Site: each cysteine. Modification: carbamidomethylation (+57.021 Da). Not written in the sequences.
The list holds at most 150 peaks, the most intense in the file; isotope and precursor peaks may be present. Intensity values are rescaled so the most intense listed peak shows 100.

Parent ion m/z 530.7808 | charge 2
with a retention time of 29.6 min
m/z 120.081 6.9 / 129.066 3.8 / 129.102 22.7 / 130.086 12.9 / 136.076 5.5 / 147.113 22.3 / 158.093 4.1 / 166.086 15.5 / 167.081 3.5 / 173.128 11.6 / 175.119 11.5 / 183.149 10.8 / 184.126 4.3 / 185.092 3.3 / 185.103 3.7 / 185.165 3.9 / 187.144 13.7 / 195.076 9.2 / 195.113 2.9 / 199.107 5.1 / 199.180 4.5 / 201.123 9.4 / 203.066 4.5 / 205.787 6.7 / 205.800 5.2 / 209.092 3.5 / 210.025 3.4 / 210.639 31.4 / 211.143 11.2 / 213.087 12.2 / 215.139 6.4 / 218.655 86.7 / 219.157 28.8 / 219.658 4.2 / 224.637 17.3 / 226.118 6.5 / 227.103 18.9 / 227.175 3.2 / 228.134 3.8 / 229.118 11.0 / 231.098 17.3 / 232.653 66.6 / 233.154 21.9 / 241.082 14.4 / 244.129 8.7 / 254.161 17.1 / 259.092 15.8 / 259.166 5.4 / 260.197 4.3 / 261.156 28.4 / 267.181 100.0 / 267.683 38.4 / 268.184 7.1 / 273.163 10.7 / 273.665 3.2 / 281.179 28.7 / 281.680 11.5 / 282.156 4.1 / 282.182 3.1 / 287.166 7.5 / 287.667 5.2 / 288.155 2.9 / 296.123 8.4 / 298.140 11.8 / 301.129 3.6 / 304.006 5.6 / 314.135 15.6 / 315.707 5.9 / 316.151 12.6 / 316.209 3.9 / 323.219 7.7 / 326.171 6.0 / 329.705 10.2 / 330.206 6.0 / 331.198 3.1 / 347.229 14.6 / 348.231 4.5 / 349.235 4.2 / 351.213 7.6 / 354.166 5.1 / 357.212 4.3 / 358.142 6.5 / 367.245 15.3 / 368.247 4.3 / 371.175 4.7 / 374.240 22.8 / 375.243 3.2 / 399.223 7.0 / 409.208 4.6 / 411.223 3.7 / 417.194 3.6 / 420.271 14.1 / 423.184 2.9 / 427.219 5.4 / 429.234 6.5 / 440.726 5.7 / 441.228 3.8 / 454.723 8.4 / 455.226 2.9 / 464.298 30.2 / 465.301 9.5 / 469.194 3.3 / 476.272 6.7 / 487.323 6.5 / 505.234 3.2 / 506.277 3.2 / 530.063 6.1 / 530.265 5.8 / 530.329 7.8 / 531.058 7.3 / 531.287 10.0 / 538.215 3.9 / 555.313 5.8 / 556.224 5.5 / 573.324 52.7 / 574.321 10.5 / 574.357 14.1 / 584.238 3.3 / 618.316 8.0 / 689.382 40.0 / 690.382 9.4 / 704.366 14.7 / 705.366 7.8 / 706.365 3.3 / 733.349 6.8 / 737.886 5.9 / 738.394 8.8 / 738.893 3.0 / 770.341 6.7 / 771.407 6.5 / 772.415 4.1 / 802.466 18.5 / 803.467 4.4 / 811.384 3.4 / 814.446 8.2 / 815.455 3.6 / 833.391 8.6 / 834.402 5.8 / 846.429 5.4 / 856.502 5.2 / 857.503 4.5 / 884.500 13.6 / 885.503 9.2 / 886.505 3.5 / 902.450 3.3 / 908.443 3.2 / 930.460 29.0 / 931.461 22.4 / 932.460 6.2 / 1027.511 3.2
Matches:
#1 EEIDSILNK [near certain, 99%]
Mods: none
Chemical formula: C45H77N11O18
Calculated mass: 1059.5448 Da
Error: +2.1 ppm
Explained intensity: 17%
Order not shown by the fragments: none
Fragment assignments:
129.102 → y1-H2O
130.086 → y1-NH3
147.113 → y1
231.098 → a2
241.082 → b2-H2O
244.129 → y2-NH3
259.092 → b2
261.156 → y2
354.166 → b3-H2O
357.212 → y3-NH3
374.240 → y3
375.243 → y3 13C
469.194 → b4-H2O
487.323 → y4
556.224 → b5-H2O
574.357 → y5
689.382 → y6
690.382 → y6 13C
802.466 → y7
803.467 → y7 13C
Likely co-fragmented peptide: LPRPPPPEMPESLK/3 at m/z 529.96, with b2 211.143, y2 260.197, y3 347.229, b3 367.245, b4 464.298, y4 476.272, y5 573.324, y6 704.366, b8 884.500, y8 930.460, y9 1027.511

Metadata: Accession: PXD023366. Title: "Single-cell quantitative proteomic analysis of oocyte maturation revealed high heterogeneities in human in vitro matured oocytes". This sample is of Homo sapiens origin. Single-cell label-free proteomics compared human oocytes at the germinal vesicle (immature) stage with metaphase II oocytes matured in vitro or in vivo, to describe protein changes during maturation and heterogeneity of in vitro matured oocytes. Several oocytes were often taken from the same donor. The sample: material: oocyte (single cell); time: germinal vesicle stage; treatment: none (immature). The proteins were cleaved with trypsin. Acquired on Q Exactive HF with HCD.